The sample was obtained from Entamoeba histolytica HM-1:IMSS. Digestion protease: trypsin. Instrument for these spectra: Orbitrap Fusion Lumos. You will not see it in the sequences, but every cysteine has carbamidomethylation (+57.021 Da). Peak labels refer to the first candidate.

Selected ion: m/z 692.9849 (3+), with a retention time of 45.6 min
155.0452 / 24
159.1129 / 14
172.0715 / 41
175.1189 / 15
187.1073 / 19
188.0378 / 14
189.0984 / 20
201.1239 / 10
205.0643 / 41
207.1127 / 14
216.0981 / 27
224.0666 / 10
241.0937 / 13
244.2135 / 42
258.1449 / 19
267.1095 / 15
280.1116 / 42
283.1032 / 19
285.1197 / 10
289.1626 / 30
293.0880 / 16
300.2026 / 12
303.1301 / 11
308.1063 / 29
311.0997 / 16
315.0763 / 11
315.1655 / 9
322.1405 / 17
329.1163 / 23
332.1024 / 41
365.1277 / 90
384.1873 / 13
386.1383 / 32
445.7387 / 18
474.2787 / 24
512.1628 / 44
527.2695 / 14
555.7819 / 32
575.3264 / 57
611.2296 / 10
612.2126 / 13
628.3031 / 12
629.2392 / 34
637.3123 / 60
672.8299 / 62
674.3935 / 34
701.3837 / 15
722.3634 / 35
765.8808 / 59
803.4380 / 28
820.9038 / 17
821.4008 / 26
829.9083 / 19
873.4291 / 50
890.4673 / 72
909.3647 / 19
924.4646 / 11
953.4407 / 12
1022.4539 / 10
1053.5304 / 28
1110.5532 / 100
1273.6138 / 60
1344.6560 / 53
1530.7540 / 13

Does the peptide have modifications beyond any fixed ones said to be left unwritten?
No.

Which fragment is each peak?
1110.55: y10
890.47: y8
672.83: y12 2+
1273.61: y11
637.31: y11 2+
765.88: y14 2+
575.33: y5
1344.66: y12
873.43: y16 2+
332.10: b3
172.07: b2
722.36: y13 2+
674.39: y6
555.78: y10 2+
1053.53: y9
803.44: y7
216.10: internal-SQ
821.40: y15-NH3 2+
155.05: b2-NH3
474.28: y4
829.91: y15 2+
258.14: internal-SVA
187.11: internal-SV
445.74: y8 2+
820.90: y15-H2O 2+
159.11: internal-SV-CO
527.27: y9 2+
1530.75: y14
628.30: y11-H2O 2+
953.44: y17 2+
303.13: internal-SQS
315.08: b3-NH3
285.12: internal-SQS-H2O
201.12: internal-VT
315.17: internal-QSV

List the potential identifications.
GNCSQSVAYGYSEVTGNRK
How sure: confident, 99%

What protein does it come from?
C_GCAxxG_C_C family protein (EHI_005970, C4M2N2), residues 17 to 35.

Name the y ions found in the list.
y4, y5, y6, y7, y8, y9, y10, y11, y12, y13, y14, y15, y16 and y17.